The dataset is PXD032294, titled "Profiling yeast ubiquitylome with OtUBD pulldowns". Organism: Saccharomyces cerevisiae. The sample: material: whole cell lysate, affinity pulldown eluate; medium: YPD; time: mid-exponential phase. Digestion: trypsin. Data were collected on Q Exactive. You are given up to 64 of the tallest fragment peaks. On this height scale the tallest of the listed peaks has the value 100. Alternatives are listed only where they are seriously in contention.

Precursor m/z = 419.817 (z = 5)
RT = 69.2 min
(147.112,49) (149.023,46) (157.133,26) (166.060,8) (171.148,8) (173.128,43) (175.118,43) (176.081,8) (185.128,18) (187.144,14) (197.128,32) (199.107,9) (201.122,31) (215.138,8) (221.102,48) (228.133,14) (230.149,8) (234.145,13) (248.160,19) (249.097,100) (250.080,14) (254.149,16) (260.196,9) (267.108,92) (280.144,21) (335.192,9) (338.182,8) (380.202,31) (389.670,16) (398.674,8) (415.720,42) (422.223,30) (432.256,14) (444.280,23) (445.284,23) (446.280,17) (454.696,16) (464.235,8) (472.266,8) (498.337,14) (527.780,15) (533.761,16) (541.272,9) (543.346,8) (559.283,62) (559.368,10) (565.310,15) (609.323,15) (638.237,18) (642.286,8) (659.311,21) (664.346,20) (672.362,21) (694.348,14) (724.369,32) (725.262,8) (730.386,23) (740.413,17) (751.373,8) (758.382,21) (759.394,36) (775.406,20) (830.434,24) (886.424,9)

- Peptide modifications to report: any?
  None to report.

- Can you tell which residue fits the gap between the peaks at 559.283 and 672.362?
  Gap 113.079: leucine or isoleucine (L/I), residue mass 113.084.

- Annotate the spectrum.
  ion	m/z
y1 +K	147.112
y2 +S	234.145
y3 +T	335.192
y4 +S	422.223
y5 +H	559.283
y5++	280.144
y6 +L	672.362
y7 +S	759.394
y7++	380.202
y8 +A	830.434
y8++	415.720
y9++ +L	472.266
b2 +EH	267.108
y5-H2O	541.272
y10-NH3++	527.780
b2-H2O	249.097
b8-NH3++	454.696
int(LA-CO)	157.133
int(SL-CO)	173.128
int(LA)	185.128
int(SL)	201.122
int(VQ)	228.133
int(SLH)	338.182
int(PGKFDN)	659.311

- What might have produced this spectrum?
  EHPGKFDNVQLASLHSTSK (very high, 99%)

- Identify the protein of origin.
  Alanine aminotransferase, mitochondrial (ALT1, P52893), residues 394 to 412.

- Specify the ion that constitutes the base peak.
  m/z 249.097 is due to b2-H2O, that is, the first 2 residues (EH), charge 1+ after loss of water.

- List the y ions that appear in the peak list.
  y1, y2, y3, y4, y5, y6, y7, y8 and y9.

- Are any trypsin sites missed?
  Yes: after K5 (1 in all).